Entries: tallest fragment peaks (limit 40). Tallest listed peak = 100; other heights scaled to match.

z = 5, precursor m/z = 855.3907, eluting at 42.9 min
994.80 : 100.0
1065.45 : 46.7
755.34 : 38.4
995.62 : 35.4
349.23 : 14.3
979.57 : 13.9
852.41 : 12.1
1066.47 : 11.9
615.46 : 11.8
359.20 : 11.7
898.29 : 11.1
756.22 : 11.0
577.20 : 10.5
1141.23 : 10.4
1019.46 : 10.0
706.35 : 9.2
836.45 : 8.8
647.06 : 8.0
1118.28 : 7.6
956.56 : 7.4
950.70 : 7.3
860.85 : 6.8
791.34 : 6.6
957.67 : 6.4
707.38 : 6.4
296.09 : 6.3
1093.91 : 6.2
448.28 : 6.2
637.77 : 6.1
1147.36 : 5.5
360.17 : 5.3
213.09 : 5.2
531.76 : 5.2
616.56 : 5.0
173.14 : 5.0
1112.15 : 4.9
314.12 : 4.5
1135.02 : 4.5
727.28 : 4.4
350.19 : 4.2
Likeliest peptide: SLHRPFDDREAQELGSPEDRLQDSSDPDTGSEEEVSSR
Estimated probability: 90%
Could also be: none close
Modified residues: none
Molecular formula: C173H270N54O73
Precursor error: +2.2 ppm
Matched intensity: 49%
Species: Mus musculus
Order not fixed by the main ion series: S1-D26, P27-D28, G30-E32, S36-R38
Peaks accounted for:
994.80,b26^3
1065.45,b28^3
349.23,y3
979.57,y9
898.29,y25^3 or b23^3
577.20,y5
1141.23,y31^3 or b31-H2O^3
706.35,y6
836.45,b7-NH3
647.06,y12^2
448.28,y4
173.14,a2
350.19,y3 M+1

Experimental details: Source organism: Mus musculus. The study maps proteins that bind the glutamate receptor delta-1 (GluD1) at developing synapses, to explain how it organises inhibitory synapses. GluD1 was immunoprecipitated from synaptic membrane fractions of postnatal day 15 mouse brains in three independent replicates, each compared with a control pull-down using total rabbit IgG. Conditions of this sample: strain: Swiss; material: brain synaptic membrane fraction; time: postnatal day 15; extract: immunoprecipitation, on-bead tryptic digest. Peptides were produced with trypsin as the protease. For these measurements the instrument was Orbitrap Fusion Lumos and fragmentation was done by HCD. Fragment m/z values are accurate only to about 0.5.